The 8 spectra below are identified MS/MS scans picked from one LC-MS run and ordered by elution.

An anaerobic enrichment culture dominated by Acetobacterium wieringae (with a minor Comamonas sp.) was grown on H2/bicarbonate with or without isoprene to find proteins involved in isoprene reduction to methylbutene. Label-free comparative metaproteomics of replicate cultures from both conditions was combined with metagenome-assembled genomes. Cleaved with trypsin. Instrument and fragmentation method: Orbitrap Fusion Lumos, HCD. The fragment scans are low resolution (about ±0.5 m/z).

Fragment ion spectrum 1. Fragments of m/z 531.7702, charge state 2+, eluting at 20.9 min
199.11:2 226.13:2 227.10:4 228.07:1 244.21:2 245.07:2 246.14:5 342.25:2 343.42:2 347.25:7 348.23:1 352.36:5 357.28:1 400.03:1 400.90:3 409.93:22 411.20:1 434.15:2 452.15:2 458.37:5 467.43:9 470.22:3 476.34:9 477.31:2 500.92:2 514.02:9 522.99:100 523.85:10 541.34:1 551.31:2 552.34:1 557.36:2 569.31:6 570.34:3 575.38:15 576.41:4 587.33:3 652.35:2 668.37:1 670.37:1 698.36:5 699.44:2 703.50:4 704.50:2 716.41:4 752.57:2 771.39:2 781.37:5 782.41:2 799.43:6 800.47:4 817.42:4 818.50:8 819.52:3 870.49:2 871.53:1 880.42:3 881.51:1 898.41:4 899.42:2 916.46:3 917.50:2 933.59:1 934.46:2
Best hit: EDDKVETVK (confidence 0.99)
Theoretical neutral mass: 1061.5241 Da
Stretches of unproven order: none
Peaks accounted for:
  227.10 b2-H2O
  246.14 y2
  347.25 y3
  352.36 y6^2
  409.93 y7^2
  467.43 y8^2
  470.22 b4-H2O
  476.34 y4
  477.31 y4 M+1
  522.99 prec-H2O^2
  569.31 b5-H2O
  575.38 y5
  576.41 y5 M+1
  587.33 b5
  698.36 b6-H2O
  699.44 b6-H2O M+1
  703.50 y6
  704.50 y6 M+1
  716.41 b6
  799.43 b7-H2O
  817.42 b7
  818.50 y7
  819.52 y7 M+1
  898.41 b8-H2O
  916.46 b8
  917.50 b8 M+1

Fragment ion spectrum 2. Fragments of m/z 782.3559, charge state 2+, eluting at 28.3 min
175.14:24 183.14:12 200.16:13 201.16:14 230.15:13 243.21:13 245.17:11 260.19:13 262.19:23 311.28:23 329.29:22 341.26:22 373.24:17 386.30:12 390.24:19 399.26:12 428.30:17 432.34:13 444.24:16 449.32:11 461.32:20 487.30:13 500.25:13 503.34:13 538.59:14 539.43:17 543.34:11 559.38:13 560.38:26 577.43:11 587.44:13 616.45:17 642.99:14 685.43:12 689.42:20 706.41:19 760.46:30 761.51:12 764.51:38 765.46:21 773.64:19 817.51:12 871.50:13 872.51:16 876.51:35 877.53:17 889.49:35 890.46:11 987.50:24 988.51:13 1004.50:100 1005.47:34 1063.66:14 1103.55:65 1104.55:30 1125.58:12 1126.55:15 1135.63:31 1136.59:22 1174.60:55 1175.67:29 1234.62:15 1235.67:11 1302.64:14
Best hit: FNQAVDEAEQAADR (confidence 0.99)
Theoretical neutral mass: 1562.6961 Da
Stretches of unproven order: F1-N2, E9-Q10, A11-D13
Peaks accounted for:
  175.14 y1
  245.17 b2-NH3
  262.19 b2
  373.24 b3-NH3
  390.24 b3
  432.34 y4
  444.24 b4-NH3
  461.32 b4
  543.34 b5-NH3 or y5-NH3
  560.38 y5 or b5
  689.42 y6
  760.46 y7
  761.51 y7 M+1
  773.64 prec-H2O^2
  871.50 y8-H2O
  889.49 y8
  890.46 y8 M+1
  987.50 b9-NH3 or y9-NH3
  1004.50 y9
  1005.47 y9 M+1
  1103.55 y10
  1104.55 y10 M+1
  1174.60 y11
  1175.67 y11 M+1
  1302.64 y12

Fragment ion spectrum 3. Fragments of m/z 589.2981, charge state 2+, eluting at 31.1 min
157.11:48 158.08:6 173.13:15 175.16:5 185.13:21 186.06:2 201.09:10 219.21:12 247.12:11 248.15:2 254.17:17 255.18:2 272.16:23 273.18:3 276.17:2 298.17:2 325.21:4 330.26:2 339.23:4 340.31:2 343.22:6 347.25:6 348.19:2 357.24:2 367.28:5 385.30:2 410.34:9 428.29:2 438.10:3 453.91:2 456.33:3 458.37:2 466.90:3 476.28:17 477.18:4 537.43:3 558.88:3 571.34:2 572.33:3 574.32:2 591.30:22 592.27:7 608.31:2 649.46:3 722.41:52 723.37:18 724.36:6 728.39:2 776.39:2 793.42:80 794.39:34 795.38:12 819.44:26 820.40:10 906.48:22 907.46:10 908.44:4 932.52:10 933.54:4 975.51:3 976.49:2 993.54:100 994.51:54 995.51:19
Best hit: AISLAMDEATR (confidence 0.99)
Theoretical neutral mass: 1176.5809 Da
Stretches of unproven order: A1-I2
Peaks accounted for:
  157.11 a2 or y1-H2O
  175.16 y1
  185.13 b2
  254.17 b3-H2O
  272.16 b3
  276.17 y2
  330.26 y3-NH3
  347.25 y3
  357.24 a4
  367.28 b4-H2O
  385.30 b4
  456.33 b5
  458.37 y4-H2O
  476.28 y4
  477.18 y4 M+1
  574.32 y5-NH3
  591.30 y5
  592.27 y5 M+1
  722.41 y6
  723.37 y6 M+1
  776.39 y7-NH3
  793.42 y7
  794.39 y7 M+1
  906.48 y8
  907.46 y8 M+1
  993.54 y9
  994.51 y9 M+1

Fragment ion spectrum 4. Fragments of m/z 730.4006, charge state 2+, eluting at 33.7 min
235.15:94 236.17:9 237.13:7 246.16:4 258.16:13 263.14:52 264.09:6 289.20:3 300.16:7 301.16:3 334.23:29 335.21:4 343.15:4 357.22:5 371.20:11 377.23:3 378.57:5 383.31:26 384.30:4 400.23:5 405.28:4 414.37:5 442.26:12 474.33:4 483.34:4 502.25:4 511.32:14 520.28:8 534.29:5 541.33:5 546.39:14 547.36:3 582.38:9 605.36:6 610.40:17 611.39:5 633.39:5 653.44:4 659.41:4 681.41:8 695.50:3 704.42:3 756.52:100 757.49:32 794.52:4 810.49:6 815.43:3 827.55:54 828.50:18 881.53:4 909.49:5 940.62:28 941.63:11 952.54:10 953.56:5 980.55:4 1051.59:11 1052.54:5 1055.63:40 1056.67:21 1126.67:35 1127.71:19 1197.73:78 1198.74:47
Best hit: YVAADLAPLYHVK (confidence 0.99)
Theoretical neutral mass: 1458.7871 Da
Stretches of unproven order: Y1-V2, H11-K13
Peaks accounted for:
  235.15 a2
  263.14 b2
  334.23 b3
  377.23 a4
  383.31 y3
  384.30 y3 M+1
  405.28 b4
  414.37 y7^2
  502.25 b5-H2O
  520.28 b5
  546.39 y4
  547.36 y4 M+1
  605.36 a6
  633.39 b6
  659.41 y5
  704.42 b7
  756.52 y6
  757.49 y6 M+1
  810.49 y7-NH3
  827.55 y7
  828.50 y7 M+1
  940.62 y8
  941.63 y8 M+1
  1055.63 y9
  1056.67 y9 M+1
  1126.67 y10
  1127.71 y10 M+1
  1197.73 y11
  1198.74 y11 M+1

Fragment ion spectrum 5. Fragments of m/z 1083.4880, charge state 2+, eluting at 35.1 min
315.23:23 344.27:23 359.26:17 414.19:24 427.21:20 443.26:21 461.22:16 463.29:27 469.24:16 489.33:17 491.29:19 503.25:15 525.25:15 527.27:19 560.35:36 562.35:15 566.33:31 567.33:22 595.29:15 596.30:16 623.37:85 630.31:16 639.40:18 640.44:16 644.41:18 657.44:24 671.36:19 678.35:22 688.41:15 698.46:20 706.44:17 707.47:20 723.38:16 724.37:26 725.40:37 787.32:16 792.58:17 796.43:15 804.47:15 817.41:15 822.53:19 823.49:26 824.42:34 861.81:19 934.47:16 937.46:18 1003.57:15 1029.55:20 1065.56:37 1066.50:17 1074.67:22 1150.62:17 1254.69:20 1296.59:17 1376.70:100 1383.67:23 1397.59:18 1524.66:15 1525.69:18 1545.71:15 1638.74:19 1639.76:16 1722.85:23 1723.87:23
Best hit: EAENPELEMYFDHTEAIK (confidence 0.90)
Theoretical neutral mass: 2164.9623 Da
Stretches of unproven order: E1-N4, P5-L7, Y10-D12, H13-K18
Peaks accounted for:
  427.21 b4-NH3
  443.26 y4-NH3
  562.35 y9^2
  698.46 y6
  796.43 y7-NH3
  1074.67 prec-H2O^2
  1254.69 y10
  1383.67 y11
  1722.85 y14
  1723.87 y14 M+1

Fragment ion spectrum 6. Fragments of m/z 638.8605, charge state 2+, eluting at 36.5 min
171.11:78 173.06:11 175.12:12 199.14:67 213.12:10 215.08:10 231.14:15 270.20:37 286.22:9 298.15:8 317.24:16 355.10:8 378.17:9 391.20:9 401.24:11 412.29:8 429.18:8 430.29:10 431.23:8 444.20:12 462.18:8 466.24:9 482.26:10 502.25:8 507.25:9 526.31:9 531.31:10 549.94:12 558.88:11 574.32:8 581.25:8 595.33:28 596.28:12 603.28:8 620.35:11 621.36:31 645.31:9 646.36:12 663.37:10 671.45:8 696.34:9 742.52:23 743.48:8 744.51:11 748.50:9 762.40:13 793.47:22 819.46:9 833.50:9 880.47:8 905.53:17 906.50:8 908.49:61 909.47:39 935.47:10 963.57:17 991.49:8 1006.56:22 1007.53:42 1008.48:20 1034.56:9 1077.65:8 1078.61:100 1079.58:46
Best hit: VVAVDFDTLAVK (confidence 0.99)
Theoretical neutral mass: 1275.7075 Da
Stretches of unproven order: A10-K12
Peaks accounted for:
  171.11 a2
  199.14 b2
  270.20 b3
  317.24 y3
  412.29 y4-H2O
  430.29 y4
  466.24 b5-H2O
  531.31 y5
  603.28 a6
  646.36 y6
  793.47 y7
  819.46 a8
  908.49 y8
  909.47 y8 M+1
  1007.53 y9
  1008.48 y9 M+1
  1078.61 y10
  1079.58 y10 M+1

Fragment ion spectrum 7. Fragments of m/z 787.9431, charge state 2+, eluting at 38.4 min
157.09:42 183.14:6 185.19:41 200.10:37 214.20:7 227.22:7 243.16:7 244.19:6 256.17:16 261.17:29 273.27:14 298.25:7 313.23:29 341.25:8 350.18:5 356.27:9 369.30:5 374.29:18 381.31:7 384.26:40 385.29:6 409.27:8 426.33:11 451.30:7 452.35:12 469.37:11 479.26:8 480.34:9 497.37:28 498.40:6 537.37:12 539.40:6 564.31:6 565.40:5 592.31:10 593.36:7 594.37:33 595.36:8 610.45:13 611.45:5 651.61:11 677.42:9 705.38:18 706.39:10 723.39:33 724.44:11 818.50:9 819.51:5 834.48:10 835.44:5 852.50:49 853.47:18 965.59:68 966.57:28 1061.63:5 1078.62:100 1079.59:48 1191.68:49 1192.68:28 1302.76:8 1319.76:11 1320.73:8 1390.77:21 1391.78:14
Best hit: AIAQILLEEGYINK (confidence 0.99)
Theoretical neutral mass: 1573.8716 Da
Stretches of unproven order: A1-I2, N13-K14
Peaks accounted for:
  157.09 a2
  185.19 b2
  243.16 y2-H2O
  256.17 b3
  261.17 y2
  356.27 a4 or y3-H2O
  374.29 y3
  384.26 b4
  385.29 b4 M+1
  469.37 a5
  479.26 b5-H2O
  480.34 b5-NH3
  497.37 b5
  498.40 b5 M+1
  537.37 y4
  592.31 b6-H2O
  594.37 y5
  595.36 y5 M+1
  610.45 b6
  611.45 b6 M+1
  651.61 y11-H2O^2
  705.38 y6-H2O
  723.39 y6
  724.44 y6 M+1
  834.48 y7-H2O or b8-H2O
  852.50 y7
  853.47 y7 M+1
  965.59 y8
  966.57 y8 M+1
  1061.63 y9-NH3
  1078.62 y9
  1079.59 y9 M+1
  1191.68 y10
  1192.68 y10 M+1
  1302.76 y11-NH3
  1319.76 y11
  1320.73 y11 M+1
  1390.77 y12
  1391.78 y12 M+1

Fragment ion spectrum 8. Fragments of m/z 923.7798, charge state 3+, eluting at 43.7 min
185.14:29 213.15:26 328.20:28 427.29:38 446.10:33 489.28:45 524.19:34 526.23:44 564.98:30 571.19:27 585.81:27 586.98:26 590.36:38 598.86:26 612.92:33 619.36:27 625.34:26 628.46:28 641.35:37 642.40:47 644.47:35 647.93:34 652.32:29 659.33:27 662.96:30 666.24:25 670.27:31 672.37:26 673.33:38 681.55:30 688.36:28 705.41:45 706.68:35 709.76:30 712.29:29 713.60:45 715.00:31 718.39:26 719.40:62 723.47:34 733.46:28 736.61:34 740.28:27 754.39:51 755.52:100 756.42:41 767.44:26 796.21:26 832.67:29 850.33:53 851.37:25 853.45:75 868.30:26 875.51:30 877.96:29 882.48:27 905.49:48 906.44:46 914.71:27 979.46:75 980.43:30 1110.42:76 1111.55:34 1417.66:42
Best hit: VIDPVTEVIQEEGSYMEMETTQIK (confidence 0.99)
Theoretical neutral mass: 2768.3136 Da
Stretches of unproven order: V1-I2, P4-V5, I9-E12, S14-Y15, T21-K24
Peaks accounted for:
  185.14 a2
  213.15 b2
  328.20 b3
  489.28 y4
  524.19 b5
  590.36 y5
  625.34 b6
  705.41 b13^2
  709.76 y12^2
  719.40 y6
  754.39 b7
  850.33 y7
  851.37 y7 M+1
  853.45 b8
  979.46 y8
  980.43 y8 M+1
  1110.42 y9
  1111.55 y9 M+1
  1417.66 y12